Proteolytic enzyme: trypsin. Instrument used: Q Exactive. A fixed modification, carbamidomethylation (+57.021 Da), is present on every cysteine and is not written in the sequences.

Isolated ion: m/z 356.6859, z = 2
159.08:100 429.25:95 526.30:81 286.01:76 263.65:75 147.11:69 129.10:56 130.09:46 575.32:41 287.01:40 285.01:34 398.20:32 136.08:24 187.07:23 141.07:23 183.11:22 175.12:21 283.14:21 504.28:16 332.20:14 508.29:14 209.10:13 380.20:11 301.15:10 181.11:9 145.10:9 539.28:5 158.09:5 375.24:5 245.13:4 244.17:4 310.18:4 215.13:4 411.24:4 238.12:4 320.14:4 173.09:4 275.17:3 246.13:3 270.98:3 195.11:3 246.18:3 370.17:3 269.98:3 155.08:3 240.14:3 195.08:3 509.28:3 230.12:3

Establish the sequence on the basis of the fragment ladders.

The 2+ precursor ion, m/z 356.6859, has neutral mass 711.357 Da.

Beginning at water plus a proton (19.018), read the y ions from the C-terminus:
y1 147.11: +128.09 = K
y2 275.17: +128.06 = Q
y3 332.20: +57.03 = G
y4 429.25: +97.05 = P
y5 526.30: +97.05 = P
Going from the last y ion to the whole peptide (MH+): 186.06 = tentatively W, or A + D, or E + G, order unknown

From these steps alone: [gap 186.06]PPGQK.

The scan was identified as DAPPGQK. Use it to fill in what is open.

Gap 186.06 -> DA (186.064)
The peptide's calculated mass is 711.355 Da.

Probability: 98%
Peak identities: y1-H2O = 129.10 | y1-NH3 = 130.09 | y1 = 147.11 | internal PG = 155.08 | a2 = 159.08 | b2 = 187.07 | internal PP = 195.11 | y4^2 = 215.13 | y5^2 = 263.65 | y2 = 275.17 | internal PGQ = 283.14 | y3 = 332.20 | internal PPGQ = 380.20 | y4-H2O = 411.24 | y4 = 429.25 | y5-NH3 = 509.28 | y5 = 526.30